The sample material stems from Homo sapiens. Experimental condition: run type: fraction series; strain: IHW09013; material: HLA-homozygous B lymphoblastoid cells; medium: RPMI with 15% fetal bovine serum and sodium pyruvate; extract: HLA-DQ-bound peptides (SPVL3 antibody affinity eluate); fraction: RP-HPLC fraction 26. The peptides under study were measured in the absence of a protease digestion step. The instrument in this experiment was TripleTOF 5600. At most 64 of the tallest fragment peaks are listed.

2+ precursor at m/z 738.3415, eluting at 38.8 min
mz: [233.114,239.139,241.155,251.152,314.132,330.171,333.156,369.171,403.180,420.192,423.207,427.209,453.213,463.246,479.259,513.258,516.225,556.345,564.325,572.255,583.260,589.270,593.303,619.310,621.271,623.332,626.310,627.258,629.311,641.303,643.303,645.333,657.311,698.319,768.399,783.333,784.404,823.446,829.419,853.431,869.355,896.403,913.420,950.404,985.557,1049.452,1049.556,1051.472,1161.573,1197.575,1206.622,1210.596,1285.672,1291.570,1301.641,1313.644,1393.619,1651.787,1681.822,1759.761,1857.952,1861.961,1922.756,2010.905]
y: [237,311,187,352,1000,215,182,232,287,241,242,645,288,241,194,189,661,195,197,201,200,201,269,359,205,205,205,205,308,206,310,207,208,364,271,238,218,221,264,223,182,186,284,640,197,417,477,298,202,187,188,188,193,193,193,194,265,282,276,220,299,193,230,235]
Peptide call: SPELVCSMLHLCSG
Conf.: very strong, 99%
Mods: none; Elemental formula: C61H102N16O20S3; Precursor mass error: +4.5 ppm; Intensity explained: 28%
Ions assigned:
b3+ 314.13
b4+ 427.21
y5+ 516.23
b6+ 629.31
b12++ 657.31
b7-H2O+ 698.32
y9+ 950.40
y10+ 1049.45
b11+ 1210.60
y12+ 1291.57
b12+ 1313.64